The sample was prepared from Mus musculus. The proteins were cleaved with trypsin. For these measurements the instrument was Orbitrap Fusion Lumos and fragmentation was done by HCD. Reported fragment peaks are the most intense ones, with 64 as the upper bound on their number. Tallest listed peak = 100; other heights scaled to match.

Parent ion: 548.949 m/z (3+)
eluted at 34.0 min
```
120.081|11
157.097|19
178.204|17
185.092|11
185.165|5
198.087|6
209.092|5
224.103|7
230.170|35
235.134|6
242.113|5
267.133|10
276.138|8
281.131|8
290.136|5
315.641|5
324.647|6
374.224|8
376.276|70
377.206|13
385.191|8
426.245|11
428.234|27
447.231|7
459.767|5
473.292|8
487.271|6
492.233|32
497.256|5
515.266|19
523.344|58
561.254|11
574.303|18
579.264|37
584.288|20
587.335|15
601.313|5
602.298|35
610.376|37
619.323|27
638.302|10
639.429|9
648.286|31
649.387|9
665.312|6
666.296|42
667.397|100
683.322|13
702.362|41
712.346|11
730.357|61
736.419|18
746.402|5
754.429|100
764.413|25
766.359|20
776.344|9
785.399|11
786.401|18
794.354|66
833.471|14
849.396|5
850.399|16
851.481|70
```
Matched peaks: 376.276 -> y1; 523.344 -> y2; 610.376 -> y3; 667.397 -> y4; 754.429 -> y5; 851.481 -> y6; 426.245 -> y6^2; 377.206 -> b1; 492.233 -> b2; 579.264 -> b3; 666.296 -> b4; 794.354 -> b5; 649.387 -> y4-H2O; 736.419 -> y5-H2O; 833.471 -> y6-H2O; 428.234 -> b2-CH4SO; 515.266 -> b3-CH4SO; 561.254 -> b3-H2O; 602.298 -> b4-CH4SO; 648.286 -> b4-H2O; 730.357 -> b5-CH4SO; 776.344 -> b5-H2O; 638.302 -> a4; 766.359 -> a5; 157.097 -> int(PS-CO); 185.092 -> int(PS); 224.103 -> int(PSG-H2O); 242.113 -> int(PSG); 120.081 -> Imm-F; 230.170 -> tag ion
ID: (tmt)-M(ox)DSSQPSGSFK(tmt) [99%]
Modified residues: a TMT 6/10/11-plex tag on the N-terminus, oxidation on M1 and a TMT 6/10/11-plex tag on K11
Monoisotopic mass: 1643.8231 Da
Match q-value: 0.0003
Protein: L-serine dehydratase/L-threonine deaminase (Sds, Q8VBT2)
Position in protein: 31-41